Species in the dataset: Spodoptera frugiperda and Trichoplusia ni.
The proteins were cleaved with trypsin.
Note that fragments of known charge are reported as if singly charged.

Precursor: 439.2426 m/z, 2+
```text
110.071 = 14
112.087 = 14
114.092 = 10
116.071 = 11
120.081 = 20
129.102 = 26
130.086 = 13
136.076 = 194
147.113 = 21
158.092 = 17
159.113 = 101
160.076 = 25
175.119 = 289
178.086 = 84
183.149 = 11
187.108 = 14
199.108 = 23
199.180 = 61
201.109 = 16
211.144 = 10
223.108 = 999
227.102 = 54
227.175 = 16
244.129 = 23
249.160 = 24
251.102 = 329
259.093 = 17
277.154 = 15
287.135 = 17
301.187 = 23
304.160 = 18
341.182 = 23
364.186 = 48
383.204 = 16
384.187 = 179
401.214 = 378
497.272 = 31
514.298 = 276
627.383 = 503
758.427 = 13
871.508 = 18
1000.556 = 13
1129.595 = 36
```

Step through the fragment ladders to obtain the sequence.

The precursor at m/z 439.2426, charge 2+, has a neutral mass of 876.471 Da.

We read the y series from the C-terminus, starting from water plus a proton (19.018):
y1 175.119: +156.101 = R
y2 304.160: +129.041 = E
y3 401.214: +97.054 = P
y4 514.298: +113.084 = L/I
y5 627.383: +113.085 = L/I
Step from the final y ion to the whole peptide (MH+): 250.09 = a gap (could be S + Y, in either order)

Beginning at a proton (1.007), read the b ions from the N-terminus:
b2 251.102: +250.095 = a gap (could be S + Y, in either order)
b3 364.186: +113.084 = L/I

These steps get as far as {250.095}LLPER, leaving the gaps open. L stands for leucine or isoleucine, which have the same mass.

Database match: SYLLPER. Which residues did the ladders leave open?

- SY: calculated 250.095, observed 250.095
The peptide's calculated mass is 876.471 Da.

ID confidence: 0.99
Interpreted peaks: 112.087 is immonium R-17, 136.076 is immonium Y, 158.092 is y1-17, 175.119 is y1, 183.149 is int(LP-28), 199.108 is int(PE-28), 199.180 is int(LL-28), 211.144 is int(LP), 223.108 is a2, 227.102 is int(PE), 227.175 is int(LL), 249.160 is int(YL-28), 251.102 is b2, 277.154 is int(YL), 287.135 is y2-17, 304.160 is y2, 364.186 is b3, 383.204 is y3-18, 384.187 is y3-17, 401.214 is y3, 497.272 is y4-17, 514.298 is y4, 627.383 is y5